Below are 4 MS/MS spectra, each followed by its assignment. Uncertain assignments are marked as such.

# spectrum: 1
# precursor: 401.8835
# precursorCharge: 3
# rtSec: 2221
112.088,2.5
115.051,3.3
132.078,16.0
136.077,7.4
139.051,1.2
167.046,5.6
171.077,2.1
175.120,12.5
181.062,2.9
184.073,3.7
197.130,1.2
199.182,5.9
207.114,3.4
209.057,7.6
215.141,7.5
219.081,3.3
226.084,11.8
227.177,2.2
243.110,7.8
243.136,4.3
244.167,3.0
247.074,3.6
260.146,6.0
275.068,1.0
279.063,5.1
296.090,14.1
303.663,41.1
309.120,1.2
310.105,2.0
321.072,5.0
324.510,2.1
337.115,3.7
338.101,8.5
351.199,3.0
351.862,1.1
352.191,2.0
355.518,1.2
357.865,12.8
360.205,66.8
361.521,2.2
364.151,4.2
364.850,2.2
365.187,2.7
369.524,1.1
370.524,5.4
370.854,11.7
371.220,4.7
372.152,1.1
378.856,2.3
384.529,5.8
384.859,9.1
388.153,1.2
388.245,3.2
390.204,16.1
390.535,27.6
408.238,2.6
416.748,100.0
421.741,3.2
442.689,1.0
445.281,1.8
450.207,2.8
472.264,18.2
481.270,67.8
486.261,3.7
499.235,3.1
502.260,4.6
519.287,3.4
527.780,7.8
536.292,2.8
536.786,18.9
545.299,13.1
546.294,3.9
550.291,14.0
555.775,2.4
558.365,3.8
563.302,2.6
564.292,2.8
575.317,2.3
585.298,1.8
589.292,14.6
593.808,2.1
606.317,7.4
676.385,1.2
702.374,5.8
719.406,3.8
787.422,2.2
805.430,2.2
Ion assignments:
| m/z | ion |
|---|---|
| 175.120 | y1+ +R |
| 388.245 | y3+ +GR |
| 519.287 | y4+ +M |
| 260.146 | y4++ |
| 606.317 | y5+ +S |
| 303.663 | y5++ |
| 719.406 | y6+ +L |
| 360.205 | y6++ |
| 416.748 | y7++ +L |
| 481.270 | y8++ +E |
| 545.299 | y9++ +Q |
| 243.110 | b2+ +NQ |
| 372.152 | b3+ +E |
| 371.220 | y3-NH3+ |
| 502.260 | y4-NH3+ |
| 589.292 | y5-NH3+ |
| 702.374 | y6-NH3+ |
| 351.199 | y6-H2O++ |
| 408.238 | y7-NH3++ |
| 472.264 | y8-H2O++ |
| 536.292 | y9-H2O++ |
| 536.786 | y9-NH3++ |
| 226.084 | b2-NH3+ |
| 199.182 | internal LL-CO |
| 215.141 | internal EL-CO |
| 219.081 | internal SM |
| 227.177 | internal LL |
| 243.136 | internal EL |
| 112.088 | Imm-R-NH3 |
Proposed peptides:
  NQELLSMGRR | confident, 99%
Calculated monoisotopic mass: 1202.6190 Da; Source protein: Nephrocystin-3 (NPHP3, Q7Z494); Taxon: Homo sapiens

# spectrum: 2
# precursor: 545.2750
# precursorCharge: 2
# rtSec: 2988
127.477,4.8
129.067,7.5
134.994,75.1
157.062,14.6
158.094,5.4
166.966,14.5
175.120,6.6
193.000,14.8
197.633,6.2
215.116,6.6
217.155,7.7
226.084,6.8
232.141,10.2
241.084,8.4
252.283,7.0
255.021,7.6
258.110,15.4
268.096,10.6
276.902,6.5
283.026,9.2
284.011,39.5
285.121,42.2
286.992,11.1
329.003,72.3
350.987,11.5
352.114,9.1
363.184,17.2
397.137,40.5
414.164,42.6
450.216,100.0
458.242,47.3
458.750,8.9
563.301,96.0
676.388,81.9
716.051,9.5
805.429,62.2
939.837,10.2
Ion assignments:
| m/z | ion |
|---|---|
| 175.120 | y1+ +R |
| 232.141 | y2+ +G |
| 363.184 | y3+ +M |
| 450.216 | y4+ +S |
| 563.301 | y5+ +L |
| 676.388 | y6+ +L |
| 805.429 | y7+ +E |
| 157.062 | b1+ +[+42.0106]-N |
| 285.121 | b2+ +Q |
| 414.164 | b3+ +E |
| 158.094 | y1-NH3+ |
| 215.116 | y2-NH3+ |
| 458.242 | y8-H2O++ |
| 268.096 | b2-NH3+ |
| 397.137 | b3-NH3+ |
| 129.067 | a1+ |
| 258.110 | internal QE |
Proposed peptides:
  [+42.0106]-NQELLSMGR | confident, 99%
Calculated monoisotopic mass: 1088.5284 Da; Source protein: Nephrocystin-3 (NPHP3, Q7Z494); Taxon: Homo sapiens

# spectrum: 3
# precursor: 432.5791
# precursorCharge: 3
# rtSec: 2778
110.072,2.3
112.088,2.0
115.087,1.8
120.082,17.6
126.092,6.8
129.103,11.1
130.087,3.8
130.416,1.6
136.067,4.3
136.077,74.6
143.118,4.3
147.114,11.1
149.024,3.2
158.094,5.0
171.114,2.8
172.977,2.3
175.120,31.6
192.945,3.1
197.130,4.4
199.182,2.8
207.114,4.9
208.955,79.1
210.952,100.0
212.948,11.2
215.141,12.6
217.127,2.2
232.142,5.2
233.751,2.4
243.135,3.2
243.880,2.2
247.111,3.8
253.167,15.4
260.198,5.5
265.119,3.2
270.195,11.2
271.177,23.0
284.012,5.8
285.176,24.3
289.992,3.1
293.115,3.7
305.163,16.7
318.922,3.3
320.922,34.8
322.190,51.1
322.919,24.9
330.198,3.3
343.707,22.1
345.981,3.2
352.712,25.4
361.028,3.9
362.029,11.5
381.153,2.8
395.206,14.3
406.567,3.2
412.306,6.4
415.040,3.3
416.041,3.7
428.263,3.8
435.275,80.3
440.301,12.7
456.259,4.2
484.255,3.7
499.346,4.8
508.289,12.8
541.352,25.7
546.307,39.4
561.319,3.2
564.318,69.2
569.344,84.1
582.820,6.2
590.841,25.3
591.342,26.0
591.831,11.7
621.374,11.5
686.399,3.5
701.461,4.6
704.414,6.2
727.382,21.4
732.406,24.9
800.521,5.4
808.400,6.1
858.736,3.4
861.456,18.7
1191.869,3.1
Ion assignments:
| m/z | ion |
|---|---|
| 175.120 | y1+ +R |
| 322.190 | y2+ +F |
| 435.275 | y3+ +I |
| 564.318 | y4+ +E |
| 727.382 | y5+ +Y |
| 270.195 | b2+ +LR |
| 440.301 | b3+ +K[+42.0106] |
| 569.344 | b4+ +E |
| 285.176 | b4++ |
| 732.406 | b5+ +Y |
| 861.456 | b6+ +E |
| 158.094 | y1-NH3+ |
| 305.163 | y2-NH3+ |
| 546.307 | y4-H2O+ |
| 582.820 | y8-H2O++ |
| 253.167 | b2-NH3+ |
| 412.306 | a3+ |
| 541.352 | a4+ |
| 704.414 | a5+ |
| 215.141 | internal EI-CO |
| 243.135 | internal EI |
| 265.119 | internal EY-CO |
| 293.115 | internal EY |
| 456.259 | internal RK[+42.0106]E |
| 112.088 | Imm-R-NH3 |
| 120.082 | Imm-F |
| 126.092 | Imm-K(ac)-NH3 |
| 136.077 | Imm-Y |
| 143.118 | Imm-K(ac) |
Proposed peptides:
  LRK[+42.0106]EYEIFR | tentative, 55%
  [+42.0106]-LRKEYEIFR | tentative, 40%
The peaks do not settle the modification site.
Source protein: Nephrocystin-3 (NPHP3, Q7Z494); Taxon: Homo sapiens

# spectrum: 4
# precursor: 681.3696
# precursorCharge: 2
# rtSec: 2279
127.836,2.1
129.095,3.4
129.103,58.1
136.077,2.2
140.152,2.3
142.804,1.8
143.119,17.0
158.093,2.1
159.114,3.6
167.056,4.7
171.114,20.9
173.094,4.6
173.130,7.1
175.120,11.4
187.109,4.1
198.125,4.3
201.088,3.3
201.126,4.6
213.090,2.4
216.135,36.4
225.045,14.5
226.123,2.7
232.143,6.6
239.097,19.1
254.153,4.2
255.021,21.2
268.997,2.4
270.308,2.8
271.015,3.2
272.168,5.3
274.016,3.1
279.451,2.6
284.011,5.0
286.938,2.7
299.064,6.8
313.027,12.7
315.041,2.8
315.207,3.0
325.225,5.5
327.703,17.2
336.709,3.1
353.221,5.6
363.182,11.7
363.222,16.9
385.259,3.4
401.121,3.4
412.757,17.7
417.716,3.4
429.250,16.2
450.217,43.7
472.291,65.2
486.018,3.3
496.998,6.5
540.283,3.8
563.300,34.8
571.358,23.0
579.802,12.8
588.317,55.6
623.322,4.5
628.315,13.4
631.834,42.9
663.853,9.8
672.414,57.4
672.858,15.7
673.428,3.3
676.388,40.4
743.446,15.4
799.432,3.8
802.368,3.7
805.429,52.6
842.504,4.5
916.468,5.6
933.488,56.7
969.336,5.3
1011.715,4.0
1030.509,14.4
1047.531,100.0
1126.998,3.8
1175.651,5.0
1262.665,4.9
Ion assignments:
| m/z | ion |
|---|---|
| 175.120 | y1+ +R |
| 232.143 | y2+ +G |
| 363.182 | y3+ +M |
| 450.217 | y4+ +S |
| 563.300 | y5+ +L |
| 676.388 | y6+ +L |
| 805.429 | y7+ +E |
| 933.488 | y8+ +Q |
| 1047.531 | y9+ +N |
| 588.317 | y10++ +K |
| 1262.665 | y11+ +S |
| 631.834 | y11++ |
| 187.109 | b2+ +VS |
| 315.207 | b3+ +K |
| 429.250 | b4+ +N |
| 799.432 | b7+ +QEL |
| 158.093 | y1-NH3+ |
| 916.468 | y8-NH3+ |
| 1030.509 | y9-NH3+ |
| 579.802 | y10-NH3++ |
| 623.322 | y11-NH3++ |
| 540.283 | b5-NH3+ |
| 159.114 | a2+ |
| 672.858 | prec-NH3++ |
| 173.130 | internal LS-CO |
| 198.125 | internal SK-H2O |
| 201.126 | internal LS |
| 216.135 | internal SK |
Proposed peptides:
  VSKNQELLSMGR | confident, 99%
Calculated monoisotopic mass: 1360.7133 Da; Source protein: Nephrocystin-3 (NPHP3, Q7Z494); Taxon: Homo sapiens

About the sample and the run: This one is from Homo sapiens. Proteolysis was carried out with trypsin. These are HCD spectra.